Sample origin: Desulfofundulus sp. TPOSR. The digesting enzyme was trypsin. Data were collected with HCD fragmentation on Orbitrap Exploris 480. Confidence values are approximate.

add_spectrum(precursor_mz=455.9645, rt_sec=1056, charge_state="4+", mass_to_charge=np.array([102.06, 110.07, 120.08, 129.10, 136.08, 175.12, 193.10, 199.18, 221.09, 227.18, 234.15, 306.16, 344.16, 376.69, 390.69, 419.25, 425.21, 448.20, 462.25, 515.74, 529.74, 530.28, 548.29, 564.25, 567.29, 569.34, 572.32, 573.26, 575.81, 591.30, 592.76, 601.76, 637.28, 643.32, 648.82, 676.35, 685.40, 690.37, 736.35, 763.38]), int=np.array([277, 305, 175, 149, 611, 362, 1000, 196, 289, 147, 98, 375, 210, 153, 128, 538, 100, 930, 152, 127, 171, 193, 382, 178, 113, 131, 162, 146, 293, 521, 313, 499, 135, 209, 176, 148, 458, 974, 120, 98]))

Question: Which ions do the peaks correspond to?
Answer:
175.12,y1
306.16,y2
419.25,y3
548.29,y4
676.35,y6
763.38,y7
425.21,b3
643.32,b5
390.69,b6++
448.20,b7++
529.74,b8++
601.76,b10++
637.28,b11++
530.28,y4-H2O
564.25,b9-H2O++
592.76,b10-H2O++
102.06,immonium E
110.07,immonium H
120.08,immonium F
136.08,immonium Y

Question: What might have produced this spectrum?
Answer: RMHFAHDYSGAEIMR
How sure: almost certain

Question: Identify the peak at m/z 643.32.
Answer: m/z 643.32 is b5: the first 5 residues (RMHFA), charge 1+.